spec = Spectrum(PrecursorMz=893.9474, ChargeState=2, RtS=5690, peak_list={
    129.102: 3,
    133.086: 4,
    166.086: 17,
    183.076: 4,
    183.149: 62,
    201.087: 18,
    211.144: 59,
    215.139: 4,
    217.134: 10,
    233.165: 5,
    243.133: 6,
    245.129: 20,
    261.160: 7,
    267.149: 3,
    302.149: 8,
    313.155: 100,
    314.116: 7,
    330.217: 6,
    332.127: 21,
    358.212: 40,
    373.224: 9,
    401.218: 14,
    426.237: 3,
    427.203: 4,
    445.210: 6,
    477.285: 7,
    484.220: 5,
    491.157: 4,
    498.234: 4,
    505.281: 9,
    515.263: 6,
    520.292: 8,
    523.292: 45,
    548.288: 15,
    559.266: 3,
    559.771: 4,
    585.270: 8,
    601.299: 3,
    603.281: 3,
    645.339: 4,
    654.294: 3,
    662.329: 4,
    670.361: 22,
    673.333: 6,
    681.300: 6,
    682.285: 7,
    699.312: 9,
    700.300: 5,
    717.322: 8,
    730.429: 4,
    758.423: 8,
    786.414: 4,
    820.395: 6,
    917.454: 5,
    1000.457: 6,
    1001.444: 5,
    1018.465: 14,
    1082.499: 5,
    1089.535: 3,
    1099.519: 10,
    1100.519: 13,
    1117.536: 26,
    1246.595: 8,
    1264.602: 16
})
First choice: EAMLGTNPFGVFPIFF, near certain
Chemical formula: C88H123N17O21S; Matched intensity: 83%; Cleavages seen: 11 of 15; Residues whose order the peaks leave open: E1-A2, G5-T6, P8-G10
Interpreted peaks:
| m/z | ion |
|---|---|
| 313.155 | y2 |
| 183.149 | int PI-CO |
| 211.144 | int PI |
| 523.292 | y4 |
| 358.212 | int FPI |
| 1117.536 | b11 |
| 670.361 | y5 |
| 332.127 | b3 |
| 245.129 | int PF |
| 201.087 | b2 |
| 166.086 | y1 |
| 1264.602 | b12 |
| 548.288 | int PFGVF |
| 401.218 | int PFGV |
| 1018.465 | b10 |
| 1100.519 | b11-H2O+i |
| 217.134 | int PF-CO |
| 1099.519 | b11-H2O |
| 505.281 | y4-H2O |
| 699.312 | b7-H2O |
| 585.270 | b6-H2O |
| 717.322 | b7 |
| 302.149 | int PFG |
| 1246.595 | b12-H2O |
| 314.116 | b3-H2O |
| 261.160 | int IF |
| 1000.457 | b10-H2O |
| 445.210 | b4 |
| 1001.444 | b10-NH3 |
| 700.300 | b7-NH3 |
| 233.165 | int IF-CO |
| 484.220 | b5-H2O |
| 427.203 | b4-H2O |
| 645.339 | int PFGVFP |
| 183.076 | b2-H2O |
| 426.237 | y3 |
| 1089.535 | a11 |
| 603.281 | b6 |

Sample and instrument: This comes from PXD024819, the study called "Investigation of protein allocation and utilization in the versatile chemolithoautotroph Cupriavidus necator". Sampled organism(s): Cupriavidus necator H16. Experimental condition: strain: H16 (DSM 428); genome: GCA_000009285.2; material: whole cells; setting: chemostat steady state; medium: minimal medium, ammonium limitation (fructose carbon source); dilution rate: 0.20 per hour. Digestion protease: trypsin. The instrument in this experiment was Q Exactive HF; ions were fragmented by HCD.